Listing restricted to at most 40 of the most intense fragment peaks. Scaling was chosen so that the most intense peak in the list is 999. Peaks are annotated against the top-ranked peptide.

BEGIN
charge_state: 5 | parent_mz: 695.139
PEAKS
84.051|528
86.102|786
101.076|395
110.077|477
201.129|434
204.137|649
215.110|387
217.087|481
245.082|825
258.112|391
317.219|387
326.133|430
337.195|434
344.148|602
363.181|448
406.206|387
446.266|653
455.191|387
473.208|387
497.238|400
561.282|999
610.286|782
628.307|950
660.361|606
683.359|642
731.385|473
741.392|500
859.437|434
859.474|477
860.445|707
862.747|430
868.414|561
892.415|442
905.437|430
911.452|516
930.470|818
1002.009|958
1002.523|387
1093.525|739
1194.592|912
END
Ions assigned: y2 +GK at 204.137; y3 +L at 317.219; y4 +E at 446.266; y5 +D at 561.282; y6 +V at 660.361; y7 +A at 731.385; y9 +GA at 859.437; y10 +A at 930.470; y12 +TY at 1194.592; y19 2+ at 1002.009; y24 3+ at 868.414; b6 at 628.307; b7 +L at 741.392; b6-H2O at 610.286
Possible sequences:
  WSGPLSLQEVDEQPQHPLHVTYAGAAVDELGK, probability 90%
Mods: none; Calculated monoisotopic mass: 3470.7106 Da; Matched intensity: 43%; Neutral mass: 3470.659 Da; Residues the ladder does not order: W1-S6, E9-Q13, P14-V20, T21-Y22, G24-A25, G31-K32

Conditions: The sample comes from Homo sapiens. Experimental condition: strain: induced pluripotent stem cell line 606A1, passage 46; material: cell lysate. Protein cleavage by trypsin. Analysis was carried out on TripleTOF 5600.